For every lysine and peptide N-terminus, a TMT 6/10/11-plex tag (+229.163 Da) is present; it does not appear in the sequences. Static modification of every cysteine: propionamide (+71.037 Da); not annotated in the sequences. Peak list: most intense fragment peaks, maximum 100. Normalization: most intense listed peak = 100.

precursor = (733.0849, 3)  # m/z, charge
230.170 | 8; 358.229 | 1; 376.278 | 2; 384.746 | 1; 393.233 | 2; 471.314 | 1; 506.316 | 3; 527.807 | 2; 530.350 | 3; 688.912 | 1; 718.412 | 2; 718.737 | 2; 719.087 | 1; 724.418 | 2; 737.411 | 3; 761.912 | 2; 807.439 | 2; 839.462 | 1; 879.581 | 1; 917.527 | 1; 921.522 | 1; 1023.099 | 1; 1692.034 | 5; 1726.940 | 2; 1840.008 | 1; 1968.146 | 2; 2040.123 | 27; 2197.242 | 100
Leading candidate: GAILTTMLATRN(deam)FSGGK
ID confidence: good
Next best: n/a
Modified residues: deamidation on N12 | Formula: C91[13C]8H167N23[15N]2O28S | Monoisotopic mass: 2196.2342 Da | Mass error: -0.6 ppm | Share of listed intensity explained: 69% | Bonds covered: 7 of 16 | Protein: Calcium/calmodulin-dependent protein kinase type II subunit alpha (Camk2a, P11798) | Residues: 301-317
Fragment ions: y1 376.278, y5 724.418, y6 839.462, y13(2+) 807.439, y14 1726.940, y15 1840.008, b2 358.229, b3 471.314, b7 917.527, b12(2+) 737.411, precursor 2197.242, intact tag 230.170

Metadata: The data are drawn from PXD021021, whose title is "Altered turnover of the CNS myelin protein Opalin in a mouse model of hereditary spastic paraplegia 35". The sample under study is from Mus musculus. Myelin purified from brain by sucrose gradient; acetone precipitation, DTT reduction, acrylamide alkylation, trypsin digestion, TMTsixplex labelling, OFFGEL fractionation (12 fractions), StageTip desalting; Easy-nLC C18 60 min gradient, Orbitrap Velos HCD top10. Sample conditions: material: brain myelin; mixed conditions: wild type and FA2H knockout at 6, 13 and 17 months. The digest was prepared with trypsin. Tandem mass spectra were obtained on LTQ Orbitrap Velos. These are deconvoluted peaks, so an ion of higher charge, the precursor included, can appear at its 1+ m/z.